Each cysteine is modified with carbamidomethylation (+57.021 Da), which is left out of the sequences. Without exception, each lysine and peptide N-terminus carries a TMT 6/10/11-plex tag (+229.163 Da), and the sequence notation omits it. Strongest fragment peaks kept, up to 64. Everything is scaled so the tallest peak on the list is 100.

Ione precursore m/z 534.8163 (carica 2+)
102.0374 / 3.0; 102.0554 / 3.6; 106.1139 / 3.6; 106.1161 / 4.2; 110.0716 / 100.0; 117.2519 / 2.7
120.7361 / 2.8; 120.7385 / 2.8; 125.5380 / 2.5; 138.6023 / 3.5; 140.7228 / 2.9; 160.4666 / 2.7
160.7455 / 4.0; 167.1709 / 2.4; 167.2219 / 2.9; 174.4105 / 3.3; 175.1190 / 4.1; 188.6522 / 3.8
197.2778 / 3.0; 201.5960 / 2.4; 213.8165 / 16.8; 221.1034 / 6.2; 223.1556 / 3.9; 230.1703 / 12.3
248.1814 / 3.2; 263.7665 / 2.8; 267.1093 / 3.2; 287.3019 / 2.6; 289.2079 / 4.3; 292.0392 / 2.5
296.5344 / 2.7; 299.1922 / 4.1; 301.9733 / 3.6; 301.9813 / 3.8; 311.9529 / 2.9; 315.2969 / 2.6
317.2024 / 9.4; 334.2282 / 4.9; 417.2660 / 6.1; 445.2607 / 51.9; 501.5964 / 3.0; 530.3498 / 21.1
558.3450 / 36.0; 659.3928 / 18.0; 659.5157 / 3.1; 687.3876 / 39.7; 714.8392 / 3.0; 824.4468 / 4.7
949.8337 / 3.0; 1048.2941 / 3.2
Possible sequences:
  SQLEHIL (more likely than not)
Observed mass: 1067.618 Da
Explained peaks: 102.0554 imm E; 110.0716 imm H; 230.1703 tag ion; 267.1093 internal EH; 289.2079 a1; 317.2024 b1; 417.2660 a2; 445.2607 b2; 530.3498 a3; 558.3450 b3; 659.3928 a4; 687.3876 b4; 824.4468 b5

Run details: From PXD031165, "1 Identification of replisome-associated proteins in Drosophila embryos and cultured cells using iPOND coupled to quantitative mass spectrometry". The biological source of the sample is Drosophila melanogaster. Conditions of this sample: material: whole embryos; time: 3-5 h after egg laying (post-MZT); extract: iPOND streptavidin pull-down of EdU-labelled nascent chromatin; multiplexed conditions: EdU pulse and thymidine chase replicates. The digest was prepared with trypsin. Peptide fragmentation: HCD.